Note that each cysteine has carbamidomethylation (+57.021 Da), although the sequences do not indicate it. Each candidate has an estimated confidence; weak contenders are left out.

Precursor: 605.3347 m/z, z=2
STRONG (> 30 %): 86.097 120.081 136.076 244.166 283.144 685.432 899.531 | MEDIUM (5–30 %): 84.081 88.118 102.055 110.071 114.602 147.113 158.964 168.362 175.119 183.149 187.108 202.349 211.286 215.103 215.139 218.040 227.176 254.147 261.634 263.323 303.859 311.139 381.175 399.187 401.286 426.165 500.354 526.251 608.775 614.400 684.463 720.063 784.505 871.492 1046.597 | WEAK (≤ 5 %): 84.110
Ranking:
* YFDVANVIIR, probability 0.99
PTMs: none | Calculated mass: 1208.6554 Da | Error: -0.4 ppm | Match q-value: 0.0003 | Taxon: Candidatus Nitrosocaldus | Residues whose order the peaks leave open: none
Ions assigned:
* 86.097 = immonium L/I
* 120.081 = immonium F
* 136.076 = immonium Y
* 175.119 = y1+
* 187.108 = internal-DV-CO
* 215.103 = internal-DV
* 227.176 = internal-II
* 283.144 = a2+
* 311.139 = b2+
* 401.286 = y3+
* 426.165 = b3+
* 500.354 = y4+
* 614.400 = y5+
* 685.432 = y6+
* 784.505 = y7+
* 899.531 = y8+
* 1046.597 = y9+

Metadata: Source organism: Candidatus Nitrosocaldus cavascurensis. Conditions of this sample: material: cell membrane fraction; medium: freshwater medium with 1 mM ammonium chloride and 1 mM pyruvate; setting: bioreactor batch culture at 68 °C, pH 7.0; extract: n-dodecyl-beta-D-maltoside solubilized membrane proteins, blue-native PAGE gel bands. Proteolytic enzyme: trypsin. The instrument was Q Exactive HF. Fragments with a clear isotope pattern were recalculated as singly charged ions.